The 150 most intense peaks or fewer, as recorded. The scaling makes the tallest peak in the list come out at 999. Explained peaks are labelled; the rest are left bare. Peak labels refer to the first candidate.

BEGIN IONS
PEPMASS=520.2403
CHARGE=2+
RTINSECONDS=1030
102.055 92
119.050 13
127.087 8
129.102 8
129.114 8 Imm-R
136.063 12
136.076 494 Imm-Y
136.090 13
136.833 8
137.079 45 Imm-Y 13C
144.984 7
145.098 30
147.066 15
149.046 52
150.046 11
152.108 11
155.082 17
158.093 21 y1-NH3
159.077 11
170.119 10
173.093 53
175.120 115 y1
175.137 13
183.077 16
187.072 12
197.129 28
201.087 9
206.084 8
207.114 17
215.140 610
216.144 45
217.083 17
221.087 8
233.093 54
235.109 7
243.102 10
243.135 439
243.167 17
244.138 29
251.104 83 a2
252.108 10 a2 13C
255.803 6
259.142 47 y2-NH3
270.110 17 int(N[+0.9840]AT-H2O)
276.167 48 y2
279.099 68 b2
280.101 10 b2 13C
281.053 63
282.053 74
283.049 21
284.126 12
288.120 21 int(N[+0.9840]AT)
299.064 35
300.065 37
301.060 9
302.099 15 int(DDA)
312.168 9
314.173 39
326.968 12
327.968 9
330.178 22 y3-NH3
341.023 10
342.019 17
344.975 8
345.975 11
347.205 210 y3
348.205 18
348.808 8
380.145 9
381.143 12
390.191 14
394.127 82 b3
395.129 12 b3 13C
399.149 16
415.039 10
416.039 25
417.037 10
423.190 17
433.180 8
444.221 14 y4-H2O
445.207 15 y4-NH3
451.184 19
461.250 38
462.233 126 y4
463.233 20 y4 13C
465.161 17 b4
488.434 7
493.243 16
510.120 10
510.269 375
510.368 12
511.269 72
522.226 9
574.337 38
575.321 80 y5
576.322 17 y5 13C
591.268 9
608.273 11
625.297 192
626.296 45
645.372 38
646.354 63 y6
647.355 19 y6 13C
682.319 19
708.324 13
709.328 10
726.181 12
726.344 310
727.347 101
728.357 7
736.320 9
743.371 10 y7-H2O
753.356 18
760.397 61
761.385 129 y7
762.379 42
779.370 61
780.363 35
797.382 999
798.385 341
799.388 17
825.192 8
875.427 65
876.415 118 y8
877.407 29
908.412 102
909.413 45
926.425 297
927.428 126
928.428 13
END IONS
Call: YDDALN[+0.9840]ATR
Assignment confidence: 99%
PTMs: deamidation on N6
Chemical formula: C43H66N12O18
Matched intensity: 25%
Cleavages seen: 8 of 8
From protein: Heat shock protein 60, mitochondrial (HSP60, P19882)
Neutral mass: 1038.466 Da

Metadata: Sample species: Saccharomyces cerevisiae. Conditions of this sample: material: mitochondria; genotype: fmp40 deletion; method: Orbitrap Exploris 480, DDA positive mode. Enzyme: trypsin. Fragmentation by HCD.